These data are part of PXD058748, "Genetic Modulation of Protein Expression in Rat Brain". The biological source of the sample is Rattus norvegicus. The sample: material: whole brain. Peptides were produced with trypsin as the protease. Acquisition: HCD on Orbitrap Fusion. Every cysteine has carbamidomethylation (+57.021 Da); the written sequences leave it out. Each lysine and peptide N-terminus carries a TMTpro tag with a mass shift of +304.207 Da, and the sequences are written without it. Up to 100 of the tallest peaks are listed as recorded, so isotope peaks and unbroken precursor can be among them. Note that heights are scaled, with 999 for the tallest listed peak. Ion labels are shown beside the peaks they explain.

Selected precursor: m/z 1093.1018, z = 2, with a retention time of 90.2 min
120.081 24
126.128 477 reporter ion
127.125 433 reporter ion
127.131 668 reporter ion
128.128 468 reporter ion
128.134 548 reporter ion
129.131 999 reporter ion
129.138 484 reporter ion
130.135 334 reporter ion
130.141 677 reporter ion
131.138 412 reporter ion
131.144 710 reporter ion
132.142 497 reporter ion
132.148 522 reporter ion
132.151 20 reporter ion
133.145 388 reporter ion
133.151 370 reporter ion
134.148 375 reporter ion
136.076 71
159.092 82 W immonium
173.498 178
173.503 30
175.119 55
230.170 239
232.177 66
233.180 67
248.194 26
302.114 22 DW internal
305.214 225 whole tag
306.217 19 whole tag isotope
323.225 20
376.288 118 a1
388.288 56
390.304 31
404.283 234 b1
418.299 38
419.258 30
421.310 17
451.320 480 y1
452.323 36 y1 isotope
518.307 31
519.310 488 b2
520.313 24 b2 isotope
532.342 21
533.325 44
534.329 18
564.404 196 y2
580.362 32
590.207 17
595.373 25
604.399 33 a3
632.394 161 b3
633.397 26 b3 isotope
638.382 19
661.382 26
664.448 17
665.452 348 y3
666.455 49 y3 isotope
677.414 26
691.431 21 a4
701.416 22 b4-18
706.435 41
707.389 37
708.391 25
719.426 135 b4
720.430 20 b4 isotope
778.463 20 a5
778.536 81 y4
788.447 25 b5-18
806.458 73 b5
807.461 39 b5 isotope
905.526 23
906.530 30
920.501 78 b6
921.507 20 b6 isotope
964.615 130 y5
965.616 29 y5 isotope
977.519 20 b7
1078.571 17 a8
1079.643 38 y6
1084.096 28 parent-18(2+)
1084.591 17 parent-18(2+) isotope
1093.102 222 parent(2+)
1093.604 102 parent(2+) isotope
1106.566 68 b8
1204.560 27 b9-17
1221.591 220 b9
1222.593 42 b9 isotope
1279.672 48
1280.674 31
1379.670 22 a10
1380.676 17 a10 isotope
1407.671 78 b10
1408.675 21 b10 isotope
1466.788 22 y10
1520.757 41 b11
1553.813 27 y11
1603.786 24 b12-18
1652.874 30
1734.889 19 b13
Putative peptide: VDISSNGEDWITLK (very strong, 99%)
Modifications: only the fixed ones; Elemental formula: C85[13C]14H159N19[15N]4O31; Calculated monoisotopic mass: 2184.1923 Da; Precursor error: -1.5 ppm; Cleavages seen: 13 of 13; Protein's organism: Rattus norvegicus; Measured neutral mass: 2184.189 Da; Residues the ladder does not order: none